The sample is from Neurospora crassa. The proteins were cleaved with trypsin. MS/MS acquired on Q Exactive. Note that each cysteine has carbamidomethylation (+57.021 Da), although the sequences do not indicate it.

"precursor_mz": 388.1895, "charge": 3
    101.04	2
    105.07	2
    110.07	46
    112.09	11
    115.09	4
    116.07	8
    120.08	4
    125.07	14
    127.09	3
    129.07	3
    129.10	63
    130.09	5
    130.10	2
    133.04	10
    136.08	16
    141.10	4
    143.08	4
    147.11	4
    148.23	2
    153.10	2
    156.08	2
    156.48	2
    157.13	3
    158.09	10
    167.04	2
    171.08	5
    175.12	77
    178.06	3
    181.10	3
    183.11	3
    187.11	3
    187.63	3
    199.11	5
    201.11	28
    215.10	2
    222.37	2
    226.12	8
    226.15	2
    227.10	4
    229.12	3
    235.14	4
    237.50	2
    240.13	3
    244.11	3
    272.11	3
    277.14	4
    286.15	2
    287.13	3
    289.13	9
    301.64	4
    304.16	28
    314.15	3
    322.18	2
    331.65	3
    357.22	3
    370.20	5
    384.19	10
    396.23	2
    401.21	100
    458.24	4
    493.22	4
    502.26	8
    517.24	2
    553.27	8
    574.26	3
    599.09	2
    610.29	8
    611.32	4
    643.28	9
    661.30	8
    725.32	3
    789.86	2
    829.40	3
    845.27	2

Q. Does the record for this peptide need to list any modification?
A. No reportable modification.

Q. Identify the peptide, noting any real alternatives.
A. CKLDGSTPER
Conf.: 95%

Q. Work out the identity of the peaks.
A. 175.12 y1, 304.16 y2, 401.21 y3, 201.11 y3++, 502.26 y4, 289.13 b2, 517.24 b4, 574.26 b5, 661.30 b6, 158.09 y1-NH3, 286.15 y2-H2O, 287.13 y2-NH3, 384.19 y3-NH3, 272.11 b2-NH3, 643.28 b6-H2O, 133.04 a1, 181.10 internal-TP-H2O, 199.11 internal-TP, 227.10 internal-PE, 229.12 internal-LD, 112.09 imm. R-NH3

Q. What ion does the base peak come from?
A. Peak at m/z 401.21, assigned y3: the last 3 residues (PER), charge 1+.

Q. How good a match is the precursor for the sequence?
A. The error is +1.6 ppm, given a calculated m/z of 388.1889.